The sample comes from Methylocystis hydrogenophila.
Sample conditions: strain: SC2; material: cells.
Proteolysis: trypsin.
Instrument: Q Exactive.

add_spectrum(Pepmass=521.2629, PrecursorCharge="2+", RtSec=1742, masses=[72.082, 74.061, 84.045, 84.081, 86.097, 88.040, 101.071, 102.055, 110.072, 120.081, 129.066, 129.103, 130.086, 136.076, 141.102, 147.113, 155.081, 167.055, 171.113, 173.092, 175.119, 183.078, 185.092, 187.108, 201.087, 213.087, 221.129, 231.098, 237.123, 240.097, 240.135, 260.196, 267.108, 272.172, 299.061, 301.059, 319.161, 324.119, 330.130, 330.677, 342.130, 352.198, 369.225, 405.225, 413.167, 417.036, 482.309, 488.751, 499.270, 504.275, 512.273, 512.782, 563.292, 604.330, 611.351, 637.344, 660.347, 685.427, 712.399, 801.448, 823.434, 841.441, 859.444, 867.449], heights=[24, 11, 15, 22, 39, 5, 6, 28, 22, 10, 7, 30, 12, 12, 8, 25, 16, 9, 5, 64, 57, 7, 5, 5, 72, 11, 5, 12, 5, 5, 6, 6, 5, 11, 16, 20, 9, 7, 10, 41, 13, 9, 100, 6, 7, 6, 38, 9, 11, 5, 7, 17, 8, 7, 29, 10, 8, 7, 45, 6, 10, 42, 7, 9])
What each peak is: nothing assigned
Leading candidate: not identified
Observed mass: 1040.511 Da